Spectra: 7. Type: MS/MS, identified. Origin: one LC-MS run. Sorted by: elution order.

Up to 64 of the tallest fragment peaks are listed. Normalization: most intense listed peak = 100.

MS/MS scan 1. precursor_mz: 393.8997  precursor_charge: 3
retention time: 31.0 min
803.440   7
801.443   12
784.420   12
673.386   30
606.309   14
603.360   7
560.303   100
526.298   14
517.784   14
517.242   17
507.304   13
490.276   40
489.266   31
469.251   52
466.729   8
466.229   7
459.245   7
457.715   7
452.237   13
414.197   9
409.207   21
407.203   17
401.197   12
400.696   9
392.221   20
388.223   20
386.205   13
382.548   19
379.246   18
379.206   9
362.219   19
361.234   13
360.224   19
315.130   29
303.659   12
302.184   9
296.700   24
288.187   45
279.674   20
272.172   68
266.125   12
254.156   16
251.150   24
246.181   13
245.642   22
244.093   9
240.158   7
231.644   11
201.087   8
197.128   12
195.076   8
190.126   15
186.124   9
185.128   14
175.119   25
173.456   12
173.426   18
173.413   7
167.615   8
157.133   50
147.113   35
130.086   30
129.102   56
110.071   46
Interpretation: KLHQIAENVK
Assignment confidence: secure
Alternative assignments: none
Error: +0.1 ppm; Source protein: Oxidoreductase, aldo/keto reductase family protein (CLOSTASPAR_06263, C0DAG0)
Ions assigned:
147.113: y1
246.181: y2
360.224: y3
489.266: y4
560.303: y5
673.386: y6
801.443: y7
526.298: y9^2
379.246: b3
190.126: b3^2
507.304: b4
254.156: b4^2
129.102: y1-H2O
130.086: y1-NH3
784.420: y7-NH3
392.221: y7-H2O^2
517.784: y9-NH3^2
361.234: b3-H2O
362.219: b3-NH3
490.276: b4-NH3
245.642: b4-NH3^2
603.360: b5-NH3
302.184: b5-NH3^2
803.440: b7-NH3
459.245: b8-NH3^2
388.223: precursor-NH3^3
157.133: int(IA-CO)
185.128: int(IA)
201.087: int(AE)
244.093: int(EN)
251.150: int(LH)
266.125: int(HQ)
315.130: int(AEN)
379.206: int(LHQ)
414.197: int(AENV)
110.071: immonium H

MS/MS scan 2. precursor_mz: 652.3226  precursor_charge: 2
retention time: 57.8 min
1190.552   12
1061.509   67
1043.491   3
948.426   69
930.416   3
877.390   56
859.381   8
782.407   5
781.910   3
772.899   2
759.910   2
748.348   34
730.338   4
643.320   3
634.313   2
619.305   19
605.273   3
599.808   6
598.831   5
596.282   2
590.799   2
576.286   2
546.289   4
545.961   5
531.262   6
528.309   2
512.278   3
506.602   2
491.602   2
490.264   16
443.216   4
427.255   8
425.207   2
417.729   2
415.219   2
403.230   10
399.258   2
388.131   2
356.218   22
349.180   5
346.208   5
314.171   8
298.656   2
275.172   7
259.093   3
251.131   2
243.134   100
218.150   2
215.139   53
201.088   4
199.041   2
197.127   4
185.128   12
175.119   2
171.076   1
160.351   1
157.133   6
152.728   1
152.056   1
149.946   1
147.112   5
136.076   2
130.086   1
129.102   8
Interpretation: IELAEEESGAGAK
Assignment confidence: secure
Alternative assignments: none
Error: +0.2 ppm; Source protein: S1 RNA-binding domain-containing protein (ABID13_001865, A0A3E2VE16)
Ions assigned:
147.112: y1
218.150: y2
275.172: y3
346.208: y4
403.230: y5
490.264: y6
619.305: y7
748.348: y8
877.390: y9
948.426: y10
1061.509: y11
531.262: y11^2
1190.552: y12
243.134: b2
356.218: b3
427.255: b4
129.102: y1-H2O
130.086: y1-NH3
730.338: y8-H2O
859.381: y9-H2O
930.416: y10-H2O
1043.491: y11-H2O
215.139: a2
399.258: a4
643.320: precursor-H2O^2
157.133: int(LA-CO)
185.128: int(LA)
201.088: int(AE)
259.093: int(EE)
314.171: int(ELA)
443.216: int(ELAE)

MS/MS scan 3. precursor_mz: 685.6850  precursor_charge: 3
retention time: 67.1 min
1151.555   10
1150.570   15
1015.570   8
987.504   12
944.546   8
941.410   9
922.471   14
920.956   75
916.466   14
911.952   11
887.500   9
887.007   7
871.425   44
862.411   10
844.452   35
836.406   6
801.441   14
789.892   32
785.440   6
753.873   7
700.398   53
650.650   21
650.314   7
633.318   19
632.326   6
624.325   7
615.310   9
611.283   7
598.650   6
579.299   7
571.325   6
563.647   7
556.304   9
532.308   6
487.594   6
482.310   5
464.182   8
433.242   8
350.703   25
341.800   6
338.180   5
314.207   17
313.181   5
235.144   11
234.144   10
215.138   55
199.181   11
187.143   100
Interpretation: TIVYGQDKYADTPAVQASK
Assignment confidence: secure
Alternative assignments: none
Error: +0.6 ppm; Source protein: Cytidine and deoxycytidylate deaminase zinc-binding region (CLOSTASPAR_06202, C0DA99)
Ions assigned:
234.144: y2
433.242: y4
532.308: y5
700.398: y7
350.703: y7^2
801.441: y8
916.466: y9
987.504: y10
1150.570: y11
789.892: y15^2
871.425: y16^2
920.956: y17^2
215.138: b2
314.207: b3
862.411: y16-H2O^2
911.952: y17-H2O^2
187.143: a2

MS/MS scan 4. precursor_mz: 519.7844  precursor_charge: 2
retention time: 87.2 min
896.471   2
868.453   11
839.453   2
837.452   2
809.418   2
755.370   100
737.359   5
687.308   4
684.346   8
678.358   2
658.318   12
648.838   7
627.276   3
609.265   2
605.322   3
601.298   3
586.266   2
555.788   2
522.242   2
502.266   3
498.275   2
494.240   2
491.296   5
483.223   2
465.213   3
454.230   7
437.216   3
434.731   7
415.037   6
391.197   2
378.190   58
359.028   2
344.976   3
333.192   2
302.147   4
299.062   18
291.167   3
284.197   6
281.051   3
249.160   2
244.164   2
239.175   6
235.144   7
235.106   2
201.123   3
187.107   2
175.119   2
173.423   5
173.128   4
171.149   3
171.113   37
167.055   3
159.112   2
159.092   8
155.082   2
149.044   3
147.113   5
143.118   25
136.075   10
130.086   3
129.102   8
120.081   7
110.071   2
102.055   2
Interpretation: AVIPGFYGSK
Assignment confidence: secure
Alternative assignments: none
Error: -0.3 ppm; Source protein: Aspartokinase (ABID13_000079, A0A3E2VG38)
Ions assigned:
147.113: y1
291.167: y3
454.230: y4
601.298: y5
658.318: y6
755.370: y7
378.190: y7^2
868.453: y8
434.731: y8^2
171.113: b2
284.197: b3
129.102: y1-H2O
130.086: y1-NH3
737.359: y7-H2O
143.118: a2
155.082: int(PG)
302.147: int(PGF)
465.213: int(PGFY)
609.265: int(PGFYGS)
120.081: immonium F
136.075: immonium Y

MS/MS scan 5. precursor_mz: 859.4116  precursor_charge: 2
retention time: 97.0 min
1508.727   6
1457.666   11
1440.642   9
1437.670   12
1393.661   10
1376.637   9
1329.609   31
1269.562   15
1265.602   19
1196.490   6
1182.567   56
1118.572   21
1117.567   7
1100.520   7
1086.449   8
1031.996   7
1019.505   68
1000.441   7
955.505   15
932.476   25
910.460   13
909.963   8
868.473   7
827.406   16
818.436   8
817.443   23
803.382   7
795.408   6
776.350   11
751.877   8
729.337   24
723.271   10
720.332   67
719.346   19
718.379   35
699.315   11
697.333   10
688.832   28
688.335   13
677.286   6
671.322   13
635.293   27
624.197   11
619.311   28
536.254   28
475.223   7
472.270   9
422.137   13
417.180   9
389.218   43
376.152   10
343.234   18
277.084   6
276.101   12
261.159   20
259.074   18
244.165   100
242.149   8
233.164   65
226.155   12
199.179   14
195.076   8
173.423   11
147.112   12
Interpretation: FIQM(+15.99)YSDVVM(+15.99)EVPK
Assignment confidence: secure
Alternative assignments: none
Error: -1.0 ppm
Ions assigned:
147.112: y1
244.165: y2
343.234: y3
472.270: y4
619.311: y5
718.379: y6
817.443: y7
932.476: y8
1019.505: y9
1182.567: y10
1329.609: y11
1457.666: y12
729.337: y12^2
261.159: b2
389.218: b3
536.254: b4
699.315: b5
1000.441: b8
226.155: y2-H2O
868.473: y8-CH4SO
955.505: y9-CH4SO
1118.572: y10-CH4SO
1265.602: y11-CH4SO
1393.661: y12-CH4SO
1440.642: y12-NH3
697.333: y12-CH4SO^2
720.332: y12-H2O^2
233.164: a2
671.322: a5
242.149: int(IQ)
259.074: int(M(+15.99)E-H2O)
276.101: int(QM(+15.99))
277.084: int(M(+15.99)E)
376.152: int(VM(+15.99)E)
475.223: int(VVM(+15.99)E)

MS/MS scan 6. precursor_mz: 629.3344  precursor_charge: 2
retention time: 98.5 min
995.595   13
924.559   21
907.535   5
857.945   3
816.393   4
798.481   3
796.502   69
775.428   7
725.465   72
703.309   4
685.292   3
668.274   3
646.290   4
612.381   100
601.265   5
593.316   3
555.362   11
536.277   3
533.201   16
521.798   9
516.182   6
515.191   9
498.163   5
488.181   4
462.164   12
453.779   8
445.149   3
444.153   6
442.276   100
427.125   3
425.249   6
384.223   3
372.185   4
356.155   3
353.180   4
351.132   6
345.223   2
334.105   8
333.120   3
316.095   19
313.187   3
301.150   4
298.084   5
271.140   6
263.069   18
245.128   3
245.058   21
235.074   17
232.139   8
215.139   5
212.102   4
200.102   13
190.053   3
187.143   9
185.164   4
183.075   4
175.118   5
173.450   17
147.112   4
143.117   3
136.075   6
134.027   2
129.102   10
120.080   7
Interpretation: C[+58.0055]TAQALGIPIGR
Assignment confidence: probable
Alternative assignments: none
Source protein: Xanthine dehydrogenase subunit XdhA (xdhA, A0ABV1D4M5)
Ions assigned:
175.118: y1
232.139: y2
345.223: y3
442.276: y4
555.362: y5
612.381: y6
725.465: y7
796.502: y8
924.559: y9
995.595: y10
263.069: b2
334.105: b3
462.164: b4
533.201: b5
646.290: b6
703.309: b7
816.393: b8
425.249: y4-NH3
907.535: y9-NH3
245.058: b2-H2O
316.095: b3-H2O
444.153: b4-H2O
515.191: b5-H2O
685.292: b7-H2O
134.027: a1
235.074: a2
200.102: int(AQ)
271.140: int(AQA)
301.150: int(TAQ)
313.187: int(QAL)
372.185: int(TAQA)
384.223: int(AQAL)

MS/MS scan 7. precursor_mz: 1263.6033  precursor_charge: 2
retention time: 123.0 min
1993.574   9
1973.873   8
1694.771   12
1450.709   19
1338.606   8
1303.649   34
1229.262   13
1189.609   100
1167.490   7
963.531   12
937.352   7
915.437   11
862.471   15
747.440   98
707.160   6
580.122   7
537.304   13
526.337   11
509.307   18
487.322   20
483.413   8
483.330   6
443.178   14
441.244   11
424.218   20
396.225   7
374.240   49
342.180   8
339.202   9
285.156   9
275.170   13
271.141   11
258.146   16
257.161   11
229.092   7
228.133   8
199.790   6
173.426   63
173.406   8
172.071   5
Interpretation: GIVNGIDYDEFNPETDPYIVQK
Assignment confidence: secure
Alternative assignments: none
Error: -1.6 ppm; Source protein: Glycogen synthase (glgA, A0ABV1DE73)
Ions assigned:
275.170: y2
374.240: y3
487.322: y4
747.440: y6
862.471: y7
1189.609: y10
1303.649: y11
1450.709: y12
1694.771: y14
441.244: b5
257.161: y2-H2O
258.146: y2-NH3
424.218: b5-NH3
537.304: b6-NH3
172.071: int(NG)
228.133: int(VQ)
271.141: int(VNG)
285.156: int(NGI)
443.178: int(PETD)

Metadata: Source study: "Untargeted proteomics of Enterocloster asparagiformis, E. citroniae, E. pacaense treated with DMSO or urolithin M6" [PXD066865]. Sample details: material: cell lysate; treatment: vehicle (DMSO); time: 4 h. The protein sample was treated with trypsin for digestion. Instrument: Orbitrap Fusion.